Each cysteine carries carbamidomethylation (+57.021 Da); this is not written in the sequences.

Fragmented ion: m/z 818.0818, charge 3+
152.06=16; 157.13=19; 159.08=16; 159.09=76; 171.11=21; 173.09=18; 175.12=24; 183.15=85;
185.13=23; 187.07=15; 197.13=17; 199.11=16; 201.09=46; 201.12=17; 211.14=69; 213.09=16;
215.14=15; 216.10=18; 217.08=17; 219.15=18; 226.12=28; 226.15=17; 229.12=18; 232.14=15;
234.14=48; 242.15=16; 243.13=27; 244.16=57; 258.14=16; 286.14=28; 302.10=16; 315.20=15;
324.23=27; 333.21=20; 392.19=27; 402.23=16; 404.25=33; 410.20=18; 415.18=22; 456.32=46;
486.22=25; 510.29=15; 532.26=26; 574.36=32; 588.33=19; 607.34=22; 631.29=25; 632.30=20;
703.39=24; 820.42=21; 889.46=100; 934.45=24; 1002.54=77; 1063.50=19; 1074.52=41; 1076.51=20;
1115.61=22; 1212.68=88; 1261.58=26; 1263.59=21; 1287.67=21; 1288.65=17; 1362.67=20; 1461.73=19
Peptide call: GDIESFAGTSAGFPIIADEGLAVSK
Confidence: 0.90
PTMs: none
Formula: C109H170N26O38
Monoisotopic mass: 2451.2169 Da
Bonds covered: 10 of 24
Organism: Ruegeria pomeroyi
Peak annotations:
152.06=16 ?; 157.13=19 ?; 159.08=16 ?; 159.09=76 ?; 171.11=21 ?; 173.09=18 ?; 175.12=24 ?; 183.15=85 ?;
185.13=23 ?; 187.07=15 ?; 197.13=17 ?; 199.11=16 ?; 201.09=46 ?; 201.12=17 ?; 211.14=69 ?; 213.09=16 ?;
215.14=15 ?; 216.10=18 int(SAG); 217.08=17 ?; 219.15=18 ?; 226.12=28 ?; 226.15=17 ?; 229.12=18 ?; 232.14=15 ?;
234.14=48 y2; 242.15=16 int(GLA); 243.13=27 ?; 244.16=57 ?; 258.14=16 a3; 286.14=28 b3; 302.10=16 int(DEG); 315.20=15 y3-H2O;
324.23=27 int(PII); 333.21=20 y3; 392.19=27 ?; 402.23=16 ?; 404.25=33 y4; 410.20=18 ?; 415.18=22 b4; 456.32=46 ?;
486.22=25 ?; 510.29=15 int(PIIAD); 532.26=26 ?; 574.36=32 y6; 588.33=19 ?; 607.34=22 ?; 631.29=25 ?; 632.30=20 ?;
703.39=24 y7; 820.42=21 ?; 889.46=100 y9; 934.45=24 ?; 1002.54=77 y10; 1063.50=19 ?; 1074.52=41 ?; 1076.51=20 ?;
1115.61=22 ?; 1212.68=88 y12; 1261.58=26 ?; 1263.59=21 ?; 1287.67=21 ?; 1288.65=17 ?; 1362.67=20 ?; 1461.73=19 ?

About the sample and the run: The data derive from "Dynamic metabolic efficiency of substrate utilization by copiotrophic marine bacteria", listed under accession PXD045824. Species in the dataset: Alteromonas macleodii and Ruegeria pomeroyi DSS-3. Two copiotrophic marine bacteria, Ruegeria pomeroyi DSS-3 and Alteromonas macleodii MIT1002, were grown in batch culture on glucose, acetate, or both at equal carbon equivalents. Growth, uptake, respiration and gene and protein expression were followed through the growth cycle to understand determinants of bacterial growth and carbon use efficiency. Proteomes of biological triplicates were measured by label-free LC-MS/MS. Conditions of this sample: strain: DSS-3; material: cells; medium: glucose + acetate. The sample was digested using trypsin. The instrument in this experiment was Orbitrap Fusion.